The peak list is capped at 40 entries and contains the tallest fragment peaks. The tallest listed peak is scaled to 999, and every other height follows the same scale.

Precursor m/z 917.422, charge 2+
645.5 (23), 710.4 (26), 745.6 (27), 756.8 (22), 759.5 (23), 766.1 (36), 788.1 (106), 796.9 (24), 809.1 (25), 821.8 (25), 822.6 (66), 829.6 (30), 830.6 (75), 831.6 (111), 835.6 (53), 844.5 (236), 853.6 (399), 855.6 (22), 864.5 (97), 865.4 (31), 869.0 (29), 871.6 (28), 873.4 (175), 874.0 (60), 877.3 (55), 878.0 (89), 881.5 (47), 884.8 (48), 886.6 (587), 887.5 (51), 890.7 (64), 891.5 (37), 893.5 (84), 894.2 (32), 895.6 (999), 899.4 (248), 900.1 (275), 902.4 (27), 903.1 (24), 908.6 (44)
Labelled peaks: y6 645.5
Candidate: SQTFSTAADNQTQVGIK with a calcium ion in place of two protons (+37.947 Da) (unlocalised) (confidence 0.30)

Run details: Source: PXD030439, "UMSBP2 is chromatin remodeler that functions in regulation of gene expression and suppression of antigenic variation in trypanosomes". The sample derives from Trypanosoma brucei. Sample conditions: material: cell lysate; treatment: affinity pull-down with TbUMSBP2 bait; extract: high-salt eluate, SDS-PAGE gel band, tryptic digest. Digestion enzyme: trypsin. Setup: LTQ Orbitrap, CID. Fragment m/z values are accurate only to about 0.5.